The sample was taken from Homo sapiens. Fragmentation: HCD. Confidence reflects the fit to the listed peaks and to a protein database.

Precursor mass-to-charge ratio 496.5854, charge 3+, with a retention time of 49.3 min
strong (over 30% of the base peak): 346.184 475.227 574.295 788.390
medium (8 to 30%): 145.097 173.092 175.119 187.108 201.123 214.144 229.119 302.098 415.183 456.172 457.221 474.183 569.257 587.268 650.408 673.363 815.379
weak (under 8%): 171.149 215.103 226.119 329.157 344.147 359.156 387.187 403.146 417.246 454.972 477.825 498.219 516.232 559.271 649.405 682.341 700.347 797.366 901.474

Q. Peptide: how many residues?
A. It contains 14 residues.

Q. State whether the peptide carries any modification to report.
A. None.

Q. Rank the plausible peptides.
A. ATADDLIDVVEGNR, 0.99

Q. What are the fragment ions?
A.
175.119  y1
346.184  y3
475.227  y4
574.295  y5
673.363  y6
788.390  y7
901.474  y8
173.092  b2
359.156  b4
474.183  b5
587.268  b6
700.347  b7
815.379  b8
329.157  y3-NH3
457.221  y4-H2O
226.119  b3-H2O
456.172  b5-H2O
569.257  b6-H2O
682.341  b7-H2O
797.366  b8-H2O
145.097  a2
559.271  a6
187.108  internal DV-CO
201.123  internal DL-CO
215.103  internal DV
229.119  internal DL
302.098  internal ADD
344.147  internal DDL
403.146  internal TADD
415.183  internal ADDL

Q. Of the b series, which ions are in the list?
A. b2, b4, b5, b6, b7 and b8.

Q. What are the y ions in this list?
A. y1, y3, y4, y5, y6, y7 and y8.